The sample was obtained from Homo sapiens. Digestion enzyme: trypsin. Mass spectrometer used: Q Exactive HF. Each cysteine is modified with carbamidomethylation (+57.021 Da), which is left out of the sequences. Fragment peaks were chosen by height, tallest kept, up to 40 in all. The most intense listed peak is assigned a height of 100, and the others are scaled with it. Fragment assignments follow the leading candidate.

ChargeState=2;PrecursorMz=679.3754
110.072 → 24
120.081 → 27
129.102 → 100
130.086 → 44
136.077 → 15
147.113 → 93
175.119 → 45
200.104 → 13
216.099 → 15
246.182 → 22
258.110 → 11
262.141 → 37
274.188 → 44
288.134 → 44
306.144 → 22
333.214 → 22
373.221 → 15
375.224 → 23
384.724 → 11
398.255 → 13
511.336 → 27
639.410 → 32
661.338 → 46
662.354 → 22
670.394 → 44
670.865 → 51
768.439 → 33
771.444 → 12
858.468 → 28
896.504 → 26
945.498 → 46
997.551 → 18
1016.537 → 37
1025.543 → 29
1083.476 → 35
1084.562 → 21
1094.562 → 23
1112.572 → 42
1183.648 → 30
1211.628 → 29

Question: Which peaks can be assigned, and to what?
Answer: 129.102 y1-H2O, 147.113 y1, 670.865 p-NH3 2+, 130.086 y1-NH3, 1112.572 b9, 768.439 b6, 1183.648 y10-H2O, 1025.543 b8, 1211.628 b10, 511.336 b4, 896.504 b7, 1094.562 b9-H2O, 246.182 y2, 333.214 y3, 997.551 a8, 398.255 b3, 384.724 b6 2+

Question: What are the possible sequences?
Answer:
#1 RQLLQEQESVK (confident, 99%)

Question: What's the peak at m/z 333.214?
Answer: At m/z 333.214: y3, corresponding to the last 3 residues (SVK), charge 1+.

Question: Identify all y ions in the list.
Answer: y1, y2 and y3.

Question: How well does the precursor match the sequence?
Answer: The error is +0.1 ppm, given a calculated m/z of 679.3753.

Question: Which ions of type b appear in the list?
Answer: b3, b4, b6, b7, b8, b9 and b10.